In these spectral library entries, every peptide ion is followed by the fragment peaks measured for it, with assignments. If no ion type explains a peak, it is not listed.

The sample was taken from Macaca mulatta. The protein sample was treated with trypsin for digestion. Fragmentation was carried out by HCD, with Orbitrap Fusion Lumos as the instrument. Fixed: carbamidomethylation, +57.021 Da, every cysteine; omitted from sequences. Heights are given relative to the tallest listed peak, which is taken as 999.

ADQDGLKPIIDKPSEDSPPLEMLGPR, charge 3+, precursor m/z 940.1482
[175.119,88] = y1
[183.149,204] = internal PI-CO
[185.092,86] = internal PS
[187.072,69] = b2
[211.144,237] = internal PI
[244.092,100] = internal DQ
[301.115,83] = internal QDG
[429.163,74] = internal PSED
[430.161,74] = b4
[439.254,134] = internal PIID
[456.750,67] = y8++
[487.181,92] = b5
[505.280,364] = y9++
[516.193,77] = internal PSEDS
[567.351,218] = internal PIIDK
[572.266,190] = a6
[573.323,105] = y5
[582.252,101] = b6-H2O
[600.262,218] = b6
[728.360,78] = b7
[762.873,267] = y14++
[826.925,249] = y15++
[861.928,110] = b16++
[878.125,79] = y24+++
[884.423,87] = y16++
[905.444,109] = b17++
[912.494,510] = y8
[916.468,109] = y25+++
[934.142,152] = parent-H2O+++
[938.482,68] = b9
[1009.551,999] = y9
[1046.049,355] = y19++
[1051.580,159] = b10
[1096.581,571] = y10
[1110.106,139] = y20++
[1166.610,279] = b11
[1211.609,289] = y11
[1294.707,330] = b12
[1340.639,153] = y12
[1427.689,237] = y13
[1506.727,79] = y14-H2O
[1524.733,819] = y14
ID confidence: confident

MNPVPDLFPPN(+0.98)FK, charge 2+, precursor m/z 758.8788
[129.102,30] = y1-H2O
[147.112,18] = y1
[169.133,393] = internal PV-CO
[197.128,162] = internal PV
[212.102,38] = internal NP
[213.088,47] = internal PD
[218.095,25] = a2
[229.064,71] = b2-NH3
[246.091,561] = b2
[294.182,88] = y2
[310.140,89] = internal PPN(+0.98)
[311.172,68] = internal NPV
[315.148,22] = a3
[326.172,103] = internal PDL
[343.144,230] = b3
[409.208,26] = y3
[414.218,167] = a4
[425.185,49] = b4-NH3
[442.212,84] = b4
[457.206,34] = internal FPPN(+0.98)
[473.240,67] = internal PDLF
[506.264,39] = y4
[538.278,140] = y9++
[570.294,44] = internal PDLFP
[603.316,690] = y5
[750.380,100] = y6
[863.468,61] = y7
[978.496,63] = y8
[1057.539,43] = y9-H2O
[1075.546,999] = y9
[1174.607,45] = y10
[1271.672,140] = y11
ID confidence: confident

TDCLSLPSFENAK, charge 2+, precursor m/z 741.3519
[129.103,130] = y1-H2O
[130.086,27] = y1-NH3
[133.044,151] = immonium C(cam)
[147.113,37] = y1
[201.122,39] = y2-NH3
[217.083,68] = b2
[246.129,103] = internal CL-CO
[274.122,51] = internal CL
[276.065,35] = internal DC
[332.195,39] = y3
[349.121,37] = a3
[377.115,262] = b3
[462.201,49] = a4
[490.200,46] = b4
[559.219,68] = b5-H2O
[577.234,47] = b5
[608.312,66] = y5
[646.284,39] = internal PSFENA
[695.340,45] = y6
[774.383,64] = y7-H2O
[775.369,88] = y7-NH3
[792.393,999] = y7
[905.474,200] = y8
[992.510,446] = y9
[1105.592,155] = y10
ID confidence: confident

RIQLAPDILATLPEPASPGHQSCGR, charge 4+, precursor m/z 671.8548
[157.096,26] = internal SP-CO
[175.118,55] = y1
[185.092,37] = internal SP
[199.107,132] = internal PE-CO
[213.086,84] = internal PD
[227.102,208] = internal PE
[256.128,134] = internal PAS
[324.155,42] = internal PEP
[385.178,30] = y11+++
[395.192,36] = internal PEPA
[397.734,35] = b7++
[449.700,118] = y8++
[454.271,204] = b8++
[460.542,98] = y13+++
[479.199,58] = y4
[482.222,73] = internal PEPAS
[484.215,56] = y9-H2O++
[493.217,142] = y9++
[510.814,178] = b9++
[546.332,148] = b10++
[568.256,94] = y11-H2O++
[577.262,999] = y11++
[582.373,218] = b5
[587.851,185] = b11-H2O++
[596.854,94] = b11++
[607.265,65] = y5
[632.780,86] = y12-H2O++
[641.782,36] = y12++
[681.301,71] = y13-H2O++
[690.310,897] = y13++
[746.844,69] = y14++
[794.452,482] = b7
[832.890,68] = y16++
[833.398,83] = y16++ M+1
[898.397,404] = y8
[907.536,842] = b8
[985.432,115] = y9
[1020.622,159] = b9
[1056.470,51] = y10
[1091.645,84] = b10
[1153.516,329] = y11
[1174.692,219] = b11-H2O
[1192.699,51] = b11
[1305.789,70] = b12
[1379.612,60] = y13
ID confidence: confident

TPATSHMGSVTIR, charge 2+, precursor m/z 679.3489
[141.102,27] = internal PA-CO
[169.097,84] = internal PA
[171.112,306] = a2
[175.118,290] = y1
[187.143,34] = internal TI-CO
[199.107,286] = b2
[215.138,31] = internal TI
[225.099,58] = internal SH
[242.151,23] = a3
[252.134,316] = b3-H2O
[269.108,33] = internal HM
[270.145,383] = b3
[288.205,65] = y2
[289.137,23] = b6-H2O++
[343.198,33] = a4
[353.183,133] = b4-H2O
[356.139,32] = internal SHM
[357.174,35] = internal PATS
[371.193,179] = b4
[372.227,34] = y3-NH3
[389.252,79] = y3
[397.186,26] = internal ATSH
[440.213,137] = b5-H2O
[450.740,298] = y8++
[457.189,29] = internal TSHM
[458.225,77] = b5
[476.222,36] = b10-H2O++
[488.321,42] = y4
[494.253,164] = y9++
[535.776,83] = y10-H2O++
[544.781,321] = y10++
[567.288,111] = a6
[571.297,65] = y11-H2O++
[575.352,84] = y5
[577.276,132] = b6-H2O
[580.299,312] = y11++
[595.282,85] = b6
[619.822,106] = y12-H2O++
[625.275,39] = internal PATSHM
[628.826,872] = y12++
[632.374,898] = y6
[670.346,475] = parent-H2O++
[708.309,53] = b7-H2O
[726.324,103] = b7
[763.415,999] = y7
[783.340,35] = b8
[900.474,880] = y8
[987.506,920] = y9
[1088.555,736] = y10
[1141.576,33] = y11-H2O
[1142.562,38] = y11-NH3
[1159.592,635] = y11
ID confidence: confident

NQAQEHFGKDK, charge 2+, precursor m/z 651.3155
[120.081,94] = immonium F
[129.102,243] = y1-H2O
[130.086,60] = y1-NH3
[147.112,162] = y1
[226.082,337] = b2-NH3
[243.108,660] = b2
[262.139,273] = y2
[296.134,45] = b3-H2O
[297.118,113] = b3-NH3
[314.146,279] = b3
[442.205,47] = b4
[447.254,239] = y4
[470.253,56] = internal HFGK
[530.264,87] = y9++
[571.247,61] = b5
[576.315,68] = y5-H2O
[578.264,88] = b10++
[585.283,136] = y10-H2O++
[585.780,224] = y10-NH3++
[594.320,302] = y5
[642.307,137] = parent-H2O++
[642.803,397] = parent-NH3++
[708.304,137] = b6
[731.380,306] = y6
[827.374,55] = a7
[842.419,64] = y7-H2O
[855.371,94] = b7
[860.423,298] = y7
[970.477,87] = y8-H2O
[971.459,183] = y8-NH3
[988.483,334] = y8
[1040.482,90] = b9
[1041.504,107] = y9-H2O
[1059.517,999] = y9
[1155.513,60] = b10
[1156.522,84] = b10 M+1
ID confidence: confident